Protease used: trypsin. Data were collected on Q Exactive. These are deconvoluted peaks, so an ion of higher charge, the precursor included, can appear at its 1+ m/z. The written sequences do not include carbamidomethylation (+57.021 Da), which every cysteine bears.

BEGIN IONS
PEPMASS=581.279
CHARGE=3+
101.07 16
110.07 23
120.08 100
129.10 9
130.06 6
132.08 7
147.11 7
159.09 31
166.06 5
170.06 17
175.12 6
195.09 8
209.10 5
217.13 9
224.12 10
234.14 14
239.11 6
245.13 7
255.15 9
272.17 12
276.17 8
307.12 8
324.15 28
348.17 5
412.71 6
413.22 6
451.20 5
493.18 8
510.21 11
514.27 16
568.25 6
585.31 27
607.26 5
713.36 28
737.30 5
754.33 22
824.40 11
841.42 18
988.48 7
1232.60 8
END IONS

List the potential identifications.
WHADPFFQQATHTR 0.99

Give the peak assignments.
imm. F = 120.08; imm. W = 159.09; b2 = 324.15; y6 = 713.36; y5 = 585.31; imm. H = 110.07; b6 = 754.33; y7 = 841.42; y4 = 514.27; imm. Q = 101.07; y7-NH3 = 824.40; b4 = 510.21; int PF-CO = 217.13; y2 = 276.17; y10 = 1232.60; int PF = 245.13; y8 = 988.48; y3 = 413.22; y1 = 175.12; y7-NH3^2 = 412.71; int TH = 239.11; b7^2 = 451.20; b5 = 607.26; int HA = 209.10